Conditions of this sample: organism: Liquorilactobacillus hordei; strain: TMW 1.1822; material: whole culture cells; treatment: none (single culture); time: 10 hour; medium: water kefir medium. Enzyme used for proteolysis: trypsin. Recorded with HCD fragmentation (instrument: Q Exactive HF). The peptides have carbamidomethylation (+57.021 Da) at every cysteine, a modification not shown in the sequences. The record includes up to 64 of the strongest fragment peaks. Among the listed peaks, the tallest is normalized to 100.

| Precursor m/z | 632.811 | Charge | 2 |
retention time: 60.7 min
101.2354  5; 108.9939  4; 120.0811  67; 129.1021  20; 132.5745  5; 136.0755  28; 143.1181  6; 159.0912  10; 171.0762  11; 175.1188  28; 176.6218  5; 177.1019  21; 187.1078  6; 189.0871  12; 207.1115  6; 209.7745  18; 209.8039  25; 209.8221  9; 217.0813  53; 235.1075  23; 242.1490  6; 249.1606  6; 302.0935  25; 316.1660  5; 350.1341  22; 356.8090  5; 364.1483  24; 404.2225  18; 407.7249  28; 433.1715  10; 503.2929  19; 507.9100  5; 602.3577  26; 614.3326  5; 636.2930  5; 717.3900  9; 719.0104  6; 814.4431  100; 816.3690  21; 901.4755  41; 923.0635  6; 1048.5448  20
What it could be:
1. TDFSPDVVGTAR, 99%
PTMs: none
Molecular formula: C54H85N15O20
Theoretical neutral mass: 1263.6095 Da
Bond coverage: 8 of 11
Observed mass: 1263.607 Da
Residues the ladder does not order: T1-D2, G9-A11
Identified fragments:
  120.0811 imm F
  175.1188 y1
  189.0871 a2
  207.1115 internal-FS-CO
  217.0813 b2
  235.1075 internal-FS
  350.1341 internal-DFS
  364.1483 b3
  404.2225 y4
  407.7249 y8²⁺
  433.1715 b4-H2O
  503.2929 y5
  602.3577 y6
  717.3900 y7
  814.4431 y8
  901.4755 y9
  1048.5448 y10